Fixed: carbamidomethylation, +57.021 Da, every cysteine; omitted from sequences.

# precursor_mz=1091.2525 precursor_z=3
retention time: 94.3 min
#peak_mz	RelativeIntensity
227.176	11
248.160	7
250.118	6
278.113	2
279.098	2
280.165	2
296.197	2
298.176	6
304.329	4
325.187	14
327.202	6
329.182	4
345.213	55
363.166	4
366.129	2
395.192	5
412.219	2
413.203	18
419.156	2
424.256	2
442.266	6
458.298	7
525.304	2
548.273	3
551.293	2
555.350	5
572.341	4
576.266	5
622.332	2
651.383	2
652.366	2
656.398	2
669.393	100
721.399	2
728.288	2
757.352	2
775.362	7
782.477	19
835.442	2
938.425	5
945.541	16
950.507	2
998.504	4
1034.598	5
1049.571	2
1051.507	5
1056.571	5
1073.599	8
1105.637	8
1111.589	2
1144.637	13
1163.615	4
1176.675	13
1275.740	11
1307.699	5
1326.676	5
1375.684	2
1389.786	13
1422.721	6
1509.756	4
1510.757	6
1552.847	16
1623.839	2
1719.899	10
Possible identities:
1. IISQLTIQHAAVNYPLSDYAQYIPNLPTK - secure
Mods: none
Chemical formula: C151H235N37O44
Monoisotopic mass: 3270.7289 Da
Error: +2.1 ppm
Matched intensity: 86%
Backbone bonds with an ion: 22 of 28
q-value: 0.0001
Neutral mass: 3270.736 Da
Order taken from the database: S3-Q4, I7-H9, P15-L16, T28-K29
Annotated peaks: 248.160 (y(2)) | 345.213 (y(3)) | 458.298 (y(4)) | 572.341 (y(5)) | 669.393 (y(6)) | 782.477 (y(7)) | 945.541 (y(8)) | 1073.599 (y(9)) | 1144.637 (y(10)) | 1307.699 (y(11)) | 1422.721 (y(12)) | 1509.756 (y(13)) | 1719.899 (y(15)) | 227.176 (b(2)) | 442.266 (b(4)) | 555.350 (b(5)) | 656.398 (b(6)) | 1034.598 (b(9)) | 1105.637 (b(10)) | 1176.675 (b(11)) | 1275.740 (b(12)) | 1389.786 (b(13)) | 1552.847 (b(14)) | 327.202 (y(3)-H2O) | 651.383 (y(6)-H2O) | 652.366 (y(6)-NH3) | 1056.571 (y(9)-NH3) | 296.197 (b(3)-H2O) | 424.256 (b(4)-H2O) | 250.118 (int. NY-CO) | 278.113 (int. NY) | 279.098 (int. DY) | 280.165 (int. PLS-H2O) | 298.176 (int. PLS) | 325.187 (int. IPN) | 329.182 (int. ISQ) | 363.166 (int. YAQ) | 366.129 (int. SDY) | 413.203 (int. PLSD) | 576.266 (int. PLSDY) | 1510.757 (y(13) isotope)

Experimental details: Proteins were cut into peptides with trypsin. Spectra were acquired on Q Exactive.